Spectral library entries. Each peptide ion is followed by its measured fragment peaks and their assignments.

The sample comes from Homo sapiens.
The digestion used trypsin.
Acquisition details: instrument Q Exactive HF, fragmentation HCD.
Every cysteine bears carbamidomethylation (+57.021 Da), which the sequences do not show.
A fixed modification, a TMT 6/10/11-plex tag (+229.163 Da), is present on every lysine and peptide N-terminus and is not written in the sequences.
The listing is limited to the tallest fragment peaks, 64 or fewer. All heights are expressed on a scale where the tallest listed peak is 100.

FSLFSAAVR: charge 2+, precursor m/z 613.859
'110.072' '19.8'; '112.087' '5.2' "Imm-R-NH3";
'115.087' '4.8'; '116.071' '8.6';
'120.081' '34.2' "Imm-F"; '136.076' '4.2';
'142.098' '9.3'; '143.118' '10.1' "internal-AV-CO";
'158.093' '18.3' "y1-NH3"; '171.113' '4.8' "internal-AV";
'173.129' '3.9' "internal-SL-CO"; '173.150' '4.9';
'175.119' '66.6' "y1"; '186.153' '10.3';
'188.160' '11.6'; '201.124' '5.0' "internal-SL";
'208.103' '10.9'; '217.097' '7.7' "internal-FS-H2O";
'230.114' '6.1' "internal-SAA"; '230.170' '100.0' "intact tag";
'230.177' '10.1'; '235.108' '4.6' "internal-FS";
'248.181' '6.2'; '257.161' '10.7' "y2-NH3";
'274.187' '4.4' "y2"; '288.135' '5.4' "internal-FSA-H2O";
'306.145' '5.1' "internal-FSA"; '315.259' '6.0';
'328.198' '5.8' "y3-NH3"; '330.182' '5.4' "internal-SLF-H2O";
'343.254' '9.3'; '345.224' '5.2' "y3";
'348.192' '4.8' "internal-SLF"; '349.243' '11.1' "a1";
'376.276' '9.5'; '377.182' '4.0' "internal-FSAA";
'377.239' '17.1' "b1"; '397.226' '4.7';
'436.276' '5.6' "a2"; '456.339' '4.1';
'464.271' '22.9' "b2"; '489.360' '4.2';
'498.852' '5.2'; '500.307' '4.3';
'503.294' '6.8' "y5"; '549.361' '7.7' "a3";
'559.344' '4.5' "b3-H2O"; '577.355' '33.0' "b3";
'650.362' '8.0' "y6"; '696.428' '5.0' "a4";
'724.423' '26.0' "b4"; '763.447' '7.4' "y7";
'793.445' '24.4' "b5-H2O"; '811.455' '34.5' "b5";
'850.478' '20.5' "y8"; '854.496' '7.5' "a6";
'864.481' '9.6' "b6-H2O"; '882.492' '23.8' "b6";
'953.529' '16.2' "b7"; '997.545' '10.4';
'1054.573' '5.8'; '1068.584' '19.9';
'1069.584' '28.8'; '1072.592' '35.8'
Confidence in the match: 99%

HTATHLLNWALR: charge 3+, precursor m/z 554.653
'110.072' '100.0' "Imm-H"; '120.081' '5.1';
'132.081' '2.8'; '136.076' '4.0';
'141.102' '4.1'; '158.093' '4.7' "y1-NH3";
'159.092' '12.6' "Imm-W"; '167.093' '3.1';
'173.150' '3.3'; '175.119' '17.4' "y1";
'176.166' '2.8'; '185.127' '4.8' "internal-AL";
'186.153' '5.3'; '188.160' '3.2';
'211.119' '4.0'; '228.134' '3.7' "internal-LN";
'230.170' '47.9' "intact tag"; '230.177' '16.7';
'248.181' '17.0'; '248.187' '6.2';
'271.176' '4.0' "y2-NH3"; '272.192' '3.4';
'273.135' '3.0' "internal-NW-CO"; '301.130' '4.6' "internal-NW";
'311.679' '3.0' "b4-H2O²⁺"; '315.259' '5.0';
'343.254' '8.9'; '351.184' '3.9';
'353.203' '3.1'; '366.212' '3.6';
'367.229' '10.2' "b1"; '372.167' '4.4' "internal-NWA";
'375.216' '7.9' "y9³⁺"; '376.276' '11.4';
'380.209' '3.6' "b5-H2O²⁺"; '384.297' '9.4';
'389.214' '6.5' "b5²⁺"; '393.234' '2.8';
'414.291' '4.4'; '441.318' '4.0';
'468.277' '6.7' "b2"; '473.329' '4.9';
'521.304' '3.3' "b3-H2O"; '522.834' '12.1';
'528.297' '3.7' "y4-NH3"; '529.317' '3.8';
'539.314' '14.5' "b3"; '542.350' '5.0';
'545.320' '3.7' "y4"; '546.345' '9.2';
'596.336' '6.5'; '611.339' '6.2';
'612.368' '4.3' "a4"; '617.382' '3.2';
'622.352' '14.8' "b4-H2O"; '640.362' '19.0' "b4";
'642.336' '3.0' "y5-NH3"; '659.363' '9.7' "y5";
'680.361' '5.0'; '698.371' '13.5';
'702.414' '4.1'; '772.447' '15.8' "y6";
'885.530' '9.7' "y7"; '890.542' '3.0'
Confidence in the match: 99%

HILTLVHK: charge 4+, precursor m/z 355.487
'110.072' '76.5' "Imm-H"; '120.081' '7.1';
'142.123' '3.7'; '156.077' '6.7';
'165.048' '6.4'; '166.061' '3.3';
'170.121' '42.2'; '173.150' '11.2';
'175.156' '3.8'; '176.160' '8.4';
'177.048' '2.6'; '184.118' '10.7' "b1²⁺";
'185.165' '3.1'; '186.153' '3.3';
'187.144' '31.3' "internal-LT-CO"; '188.160' '4.3';
'196.039' '3.0'; '197.129' '9.2' "internal-LT-H2O";
'199.180' '3.7'; '205.043' '3.0';
'215.139' '16.2' "internal-LT"; '220.108' '2.2';
'229.167' '3.9'; '230.170' '100.0' "intact tag";
'230.176' '6.1'; '234.168' '3.3';
'235.063' '3.7'; '237.135' '5.5' "internal-VH";
'248.166' '3.6'; '248.181' '6.9';
'252.873' '10.9'; '255.145' '2.2';
'257.171' '50.5' "y2²⁺"; '268.978' '7.5';
'275.889' '3.7'; '285.010' '64.2';
'286.009' '2.6'; '297.202' '3.5' "b3²⁺";
'303.020' '3.6'; '306.705' '9.6' "y3²⁺";
'310.212' '8.9' "internal-ILT-H2O"; '311.698' '2.2';
'328.223' '3.0' "internal-ILT"; '338.721' '12.8' "b4-H2O²⁺";
'339.234' '24.6' "a1"; '347.726' '3.0' "b4²⁺";
'359.216' '2.5'; '359.249' '2.3' "y1-NH3";
'366.226' '2.7'; '367.229' '82.6' "b1";
'375.273' '2.2'; '376.276' '71.9' "y1";
'386.260' '4.1'; '442.323' '2.1';
'452.318' '5.3' "a2"; '463.308' '3.6';
'480.313' '27.7' "b2"; '513.335' '44.5' "y2";
'514.298' '3.8'; '593.398' '6.8' "b3";
'612.403' '11.8' "y3"; '650.418' '2.3';
'676.434' '10.4' "b4-H2O"; '694.445' '6.0' "b4"
Confidence in the match: 99%